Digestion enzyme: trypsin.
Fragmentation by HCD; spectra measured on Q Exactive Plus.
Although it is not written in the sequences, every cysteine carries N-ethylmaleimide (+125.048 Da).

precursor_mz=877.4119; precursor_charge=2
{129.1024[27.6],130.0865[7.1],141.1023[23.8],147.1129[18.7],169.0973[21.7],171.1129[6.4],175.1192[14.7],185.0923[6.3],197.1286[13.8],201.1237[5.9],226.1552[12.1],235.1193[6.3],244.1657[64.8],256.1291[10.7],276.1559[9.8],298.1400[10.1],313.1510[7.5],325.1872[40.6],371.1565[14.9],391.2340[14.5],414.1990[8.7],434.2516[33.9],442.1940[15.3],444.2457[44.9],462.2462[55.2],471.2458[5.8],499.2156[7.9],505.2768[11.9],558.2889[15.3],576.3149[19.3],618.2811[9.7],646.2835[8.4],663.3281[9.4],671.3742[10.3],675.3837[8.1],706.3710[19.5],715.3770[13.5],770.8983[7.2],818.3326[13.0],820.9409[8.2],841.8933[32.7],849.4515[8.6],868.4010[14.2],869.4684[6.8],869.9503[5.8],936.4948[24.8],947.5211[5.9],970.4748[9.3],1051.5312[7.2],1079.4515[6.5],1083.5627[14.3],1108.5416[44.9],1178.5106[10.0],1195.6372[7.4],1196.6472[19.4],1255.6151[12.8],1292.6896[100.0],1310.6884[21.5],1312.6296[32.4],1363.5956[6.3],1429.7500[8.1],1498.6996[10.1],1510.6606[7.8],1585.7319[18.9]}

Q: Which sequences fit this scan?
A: APSGEGFGDGGFVANFPK (99%)

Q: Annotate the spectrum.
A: {"147.1129": "y1 +K", "244.1657": "y2 +P", "391.2340": "y3 +F", "505.2768": "y4 +N", "576.3149": "y5 +A", "675.3837": "y6 +V", "936.4948": "y9 +GGF", "1051.5312": "y10 +D", "1108.5416": "y11 +G", "1255.6151": "y12 +F", "1312.6296": "y13 +G", "1498.6996": "y15 +GE", "1585.7319": "y16 +S", "841.8933": "y17 2+ +P", "169.0973": "b2 +AP", "256.1291": "b3 +S", "313.1510": "b4 +G", "442.1940": "b5 +E", "499.2156": "b6 +G", "646.2835": "b7 +F", "818.3326": "b9 +GD", "1079.4515": "b12 +GGF", "1178.5106": "b13 +V", "1363.5956": "b15 +AN", "1510.6606": "b16 +F", "129.1024": "y1-H2O", "130.0865": "y1-NH3", "226.1552": "y2-H2O", "141.1023": "a2", "414.1990": "a5", "868.4010": "precursor-H2O 2+", "171.1129": "VA internal", "185.0923": "PS internal", "371.1565": "PSGE internal"}

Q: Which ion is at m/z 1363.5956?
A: m/z 1363.5956 is b15: the first 15 residues (APSGEGFGDGGFVAN), charge 1+.